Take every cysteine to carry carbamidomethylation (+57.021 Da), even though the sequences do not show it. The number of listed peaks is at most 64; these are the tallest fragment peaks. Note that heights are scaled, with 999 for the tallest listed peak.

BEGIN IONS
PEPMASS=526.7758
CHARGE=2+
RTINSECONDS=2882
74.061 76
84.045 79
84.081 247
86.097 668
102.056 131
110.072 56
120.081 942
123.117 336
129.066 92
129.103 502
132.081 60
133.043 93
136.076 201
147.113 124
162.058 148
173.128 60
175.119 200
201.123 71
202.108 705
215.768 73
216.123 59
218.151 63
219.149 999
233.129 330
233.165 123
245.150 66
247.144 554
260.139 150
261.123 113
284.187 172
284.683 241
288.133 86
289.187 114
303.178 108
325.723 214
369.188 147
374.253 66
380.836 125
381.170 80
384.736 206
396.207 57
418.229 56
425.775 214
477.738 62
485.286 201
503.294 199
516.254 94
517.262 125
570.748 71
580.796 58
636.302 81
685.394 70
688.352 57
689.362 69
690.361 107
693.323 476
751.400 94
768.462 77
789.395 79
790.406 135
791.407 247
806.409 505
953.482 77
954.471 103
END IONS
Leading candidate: VFLGSMEAAK
Assignment confidence: confident, 99%
Modifications: none; Mass error: -0.2 ppm; Explained intensity: 47%; Bonds covered: 8 of 9; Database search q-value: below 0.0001; Neutral mass: 1051.537 Da; Order taken from the database: S5-M6
Peaks accounted for:
- 84.045: imm(E-H2O)
- 84.081: imm(K-NH3)
- 86.097: imm(L/I)
- 102.056: imm(E)
- 120.081: imm(F)
- 129.103: y1-H2O+
- 147.113: y1+
- 201.123: y2-NH3+
- 218.151: y2+
- 219.149: a2+
- 247.144: b2+
- 289.187: y3+
- 418.229: y4+
- 636.302: y6+
- 693.323: y7+
- 806.409: y8+
- 953.482: y9+

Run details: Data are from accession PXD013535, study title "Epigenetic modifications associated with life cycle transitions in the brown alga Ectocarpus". The biological material was derived from Ectocarpus siliculosus. The sample: strain: Ec32; material: histones from isolated nuclei; extract: acid-extracted histones, SDS-PAGE gel band, protease digest. Proteolysis was carried out with trypsin. Measured on Q Exactive HF-X (HCD).